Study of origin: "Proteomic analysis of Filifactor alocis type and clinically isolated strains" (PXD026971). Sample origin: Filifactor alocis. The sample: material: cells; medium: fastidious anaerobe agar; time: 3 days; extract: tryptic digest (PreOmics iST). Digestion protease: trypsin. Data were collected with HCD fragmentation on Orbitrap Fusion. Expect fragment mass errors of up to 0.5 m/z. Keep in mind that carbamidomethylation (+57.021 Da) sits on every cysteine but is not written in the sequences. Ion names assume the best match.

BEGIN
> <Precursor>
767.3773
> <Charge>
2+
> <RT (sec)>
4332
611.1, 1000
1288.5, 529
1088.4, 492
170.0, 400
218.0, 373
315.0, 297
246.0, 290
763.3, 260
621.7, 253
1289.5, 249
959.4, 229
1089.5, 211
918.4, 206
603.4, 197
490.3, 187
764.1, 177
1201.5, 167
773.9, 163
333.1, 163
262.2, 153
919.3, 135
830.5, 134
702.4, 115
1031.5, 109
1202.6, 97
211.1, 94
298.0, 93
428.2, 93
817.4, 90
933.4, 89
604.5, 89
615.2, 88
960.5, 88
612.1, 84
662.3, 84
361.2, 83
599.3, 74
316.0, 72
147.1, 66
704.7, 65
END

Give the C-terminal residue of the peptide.
Lysine, symbol K.

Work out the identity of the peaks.
147.1 (y_1), 262.2 (y_2), 361.2 (y_3), 490.3 (y_4), 603.4 (y_5), 702.4 (y_6), 830.5 (y_7), 959.4 (y_8), 1088.4 (y_9), 1201.5 (y_10), 1288.5 (y_11), 246.0 (b_2), 333.1 (b_3), 315.0 (b_3-H2O), 428.2 (b_4-H2O), 218.0 (a_2), 604.5 (y_5 isotope), 960.5 (y_8 isotope), 1089.5 (y_9 isotope), 1202.6 (y_10 isotope), 1289.5 (y_11 isotope)

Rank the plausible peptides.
{"NMSIEEQVLEVDK": 0.99}

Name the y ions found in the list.
y1, y2, y3, y4, y5, y6, y7, y8, y9, y10 and y11.

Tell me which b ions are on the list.
b2 and b3.

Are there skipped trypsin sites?
No.